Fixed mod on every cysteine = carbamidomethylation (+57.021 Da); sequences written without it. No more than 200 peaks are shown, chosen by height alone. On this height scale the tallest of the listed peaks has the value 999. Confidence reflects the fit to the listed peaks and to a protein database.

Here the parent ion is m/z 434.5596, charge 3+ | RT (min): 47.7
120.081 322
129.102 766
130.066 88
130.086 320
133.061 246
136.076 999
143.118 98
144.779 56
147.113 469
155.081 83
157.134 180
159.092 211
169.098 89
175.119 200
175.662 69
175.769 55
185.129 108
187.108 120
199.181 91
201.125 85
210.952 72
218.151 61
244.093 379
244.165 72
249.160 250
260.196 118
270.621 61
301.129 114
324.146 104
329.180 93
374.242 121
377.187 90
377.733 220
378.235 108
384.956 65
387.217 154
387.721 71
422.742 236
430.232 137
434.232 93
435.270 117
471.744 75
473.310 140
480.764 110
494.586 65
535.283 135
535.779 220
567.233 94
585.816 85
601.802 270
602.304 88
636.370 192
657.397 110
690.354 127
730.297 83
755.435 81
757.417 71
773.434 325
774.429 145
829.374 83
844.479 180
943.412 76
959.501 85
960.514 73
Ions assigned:
y1	147.11
y2	260.20
y3	374.24
y4	473.31
y5	636.37
y6	773.43
y6++	387.22
y7	959.50
y9++	601.80
b6	829.37
y1-H2O	129.10
y1-NH3	130.09
y7-NH3++	471.74
y8-NH3++	535.78
a2	187.11
internal DQ	244.09
internal HY	301.13
internal WH	324.15
internal DQWH	567.23
Y immonium	136.08
W immonium	159.09
y6++ M+1	387.72
y9++ M+1	602.30
Candidate: VDQWHYVNLK
P(correct): 99%
Mass error: +0.4 ppm
Explained intensity: 54%
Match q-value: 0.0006

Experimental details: The peptides result from digestion with trypsin. MS used: Q Exactive HF.